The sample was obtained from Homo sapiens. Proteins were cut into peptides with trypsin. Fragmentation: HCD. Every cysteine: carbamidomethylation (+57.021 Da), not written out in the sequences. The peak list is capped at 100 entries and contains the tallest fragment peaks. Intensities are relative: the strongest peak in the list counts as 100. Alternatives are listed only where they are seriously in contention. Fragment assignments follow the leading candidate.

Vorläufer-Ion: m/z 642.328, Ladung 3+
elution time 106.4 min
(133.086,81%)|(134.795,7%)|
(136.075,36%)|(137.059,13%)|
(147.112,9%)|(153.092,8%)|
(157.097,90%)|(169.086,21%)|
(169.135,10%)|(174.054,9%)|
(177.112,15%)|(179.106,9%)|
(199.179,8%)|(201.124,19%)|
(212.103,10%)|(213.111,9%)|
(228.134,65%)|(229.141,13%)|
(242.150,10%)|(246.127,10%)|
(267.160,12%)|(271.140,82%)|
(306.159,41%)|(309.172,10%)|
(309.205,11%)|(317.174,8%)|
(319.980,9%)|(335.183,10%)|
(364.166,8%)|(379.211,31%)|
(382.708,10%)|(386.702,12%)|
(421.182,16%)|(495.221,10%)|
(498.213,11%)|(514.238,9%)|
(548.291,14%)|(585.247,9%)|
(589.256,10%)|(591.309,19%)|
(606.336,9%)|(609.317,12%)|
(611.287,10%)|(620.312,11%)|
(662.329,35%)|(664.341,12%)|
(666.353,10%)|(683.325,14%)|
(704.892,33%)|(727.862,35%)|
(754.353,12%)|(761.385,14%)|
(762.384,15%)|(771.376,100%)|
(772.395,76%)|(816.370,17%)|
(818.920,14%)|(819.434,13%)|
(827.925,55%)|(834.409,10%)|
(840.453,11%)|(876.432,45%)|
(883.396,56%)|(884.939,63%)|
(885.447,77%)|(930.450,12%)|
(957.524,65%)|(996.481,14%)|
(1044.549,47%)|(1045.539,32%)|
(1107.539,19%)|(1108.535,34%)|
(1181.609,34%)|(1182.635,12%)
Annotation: 306.159 [y2 +MR]; 548.291 [y4 +EL]; 662.329 [y5 +N]; 957.524 [y8 +PVV]; 1044.549 [y9 +S]; 1181.609 [y10 +H]; 591.309 [y10^2]; 727.862 [y12^2 +CI]; 771.376 [y13^2 +S]; 827.925 [y14^2 +L]; 884.939 [y15^2 +N]; 157.097 [b1 +(carb)-L]; 271.140 [b2 +N]; 762.384 [y13-H2O^2]; 818.920 [y14-H2O^2]; 876.432 [y15-NH3^2]; 201.124 [LS internal]; 228.134 [NL internal]; 498.213 [SCIH internal]; 885.447 [y15^2 M+1]
Candidate: (carb)-LNLSCIHSPVVNELMR - firm, 99%
Modifications: carbamylation on the N-terminus
Molecular formula: C81H137N25O25S2
Protein: Nucleolar protein 58 (NOP58, Q9Y2X3)
Location: 102-117
Species: Homo sapiens
Neutral mass: 1923.962 Da
Order not fixed by the main ion series: C5-I6, P9-V11, E13-L14, M15-R16